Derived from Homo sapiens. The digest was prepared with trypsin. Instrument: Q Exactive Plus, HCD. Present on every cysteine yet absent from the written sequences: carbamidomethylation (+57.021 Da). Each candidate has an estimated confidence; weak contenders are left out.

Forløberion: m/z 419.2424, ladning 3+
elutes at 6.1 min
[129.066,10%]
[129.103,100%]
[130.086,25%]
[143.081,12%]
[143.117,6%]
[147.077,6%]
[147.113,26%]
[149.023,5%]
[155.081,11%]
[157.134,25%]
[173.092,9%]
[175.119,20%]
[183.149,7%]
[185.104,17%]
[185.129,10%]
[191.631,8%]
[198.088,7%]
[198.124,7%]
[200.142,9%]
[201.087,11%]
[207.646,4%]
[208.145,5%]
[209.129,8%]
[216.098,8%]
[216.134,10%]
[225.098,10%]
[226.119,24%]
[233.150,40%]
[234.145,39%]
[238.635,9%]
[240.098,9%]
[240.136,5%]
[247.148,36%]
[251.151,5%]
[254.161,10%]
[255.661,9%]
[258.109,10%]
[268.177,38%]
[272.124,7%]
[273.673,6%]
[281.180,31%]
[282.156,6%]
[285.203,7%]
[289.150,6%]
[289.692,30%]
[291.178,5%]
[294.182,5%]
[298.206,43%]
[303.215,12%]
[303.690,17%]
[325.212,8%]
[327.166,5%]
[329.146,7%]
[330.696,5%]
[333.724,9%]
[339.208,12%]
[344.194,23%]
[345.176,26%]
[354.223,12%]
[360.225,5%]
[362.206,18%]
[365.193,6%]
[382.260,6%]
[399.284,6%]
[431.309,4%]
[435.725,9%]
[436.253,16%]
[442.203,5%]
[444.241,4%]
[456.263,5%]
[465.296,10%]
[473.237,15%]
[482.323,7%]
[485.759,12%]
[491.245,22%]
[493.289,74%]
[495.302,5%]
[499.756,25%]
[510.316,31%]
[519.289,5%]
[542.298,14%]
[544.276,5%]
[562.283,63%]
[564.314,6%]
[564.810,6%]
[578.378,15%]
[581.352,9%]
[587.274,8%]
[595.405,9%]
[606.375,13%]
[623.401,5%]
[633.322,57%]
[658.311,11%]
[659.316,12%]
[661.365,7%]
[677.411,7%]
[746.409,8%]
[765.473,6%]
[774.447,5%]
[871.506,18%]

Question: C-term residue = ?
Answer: K = lysine.

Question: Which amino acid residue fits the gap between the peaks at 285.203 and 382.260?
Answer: A difference of 97.057 is observed; it matches proline (P), residue mass 97.053.

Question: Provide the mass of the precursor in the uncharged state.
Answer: Mass (neutral) 1254.705 Da, computed as (m/z − 1.00728) × 3.

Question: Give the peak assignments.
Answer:
129.103 y1-H2O
130.086 y1-NH3
143.081 int(AA)
147.113 y1
157.134 int(IA-CO)
173.092 y3-NH3(2+)
185.129 int(IA)
191.631 b3(2+)
198.088 int(QS-H2O)
198.124 int(PQ-CO)
201.087 int(AE)
216.098 int(QS)
216.134 y2-H2O
226.119 int(PQ)
234.145 y2
240.098 int(EQ-H2O)
247.148 b4-NH3(2+)
254.161 int(RP)
255.661 b4(2+)
258.109 int(EQ)
268.177 b2-NH3
272.124 int(AAE)
285.203 b2
303.690 b5-NH3(2+)
329.146 int(AEQ)
339.208 b6-NH3(2+)
344.194 y3-H2O
345.176 y3-NH3
362.206 y3
365.193 y7-NH3(2+)
382.260 b3
473.237 y4-H2O
482.323 a4
491.245 y4
493.289 b4-NH3
495.302 int(RPQI)
510.316 b4
544.276 y5-H2O
562.283 y5
564.314 y10(2+)
564.810 y10(2+) isotope
595.405 a5
606.375 b5-NH3
623.401 b5
633.322 y6
677.411 b6-NH3
746.409 y7
765.473 b7

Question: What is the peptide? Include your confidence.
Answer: KRPQIAAEQSK (0.99)

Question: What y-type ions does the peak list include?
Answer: y1, y2, y3, y4, y5, y6, y7 and y10.

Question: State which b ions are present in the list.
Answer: b2, b3, b4, b5 and b7.

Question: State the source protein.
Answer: Synaptotagmin-like protein 2 (SYTL2, Q9HCH5), residues 79 to 89.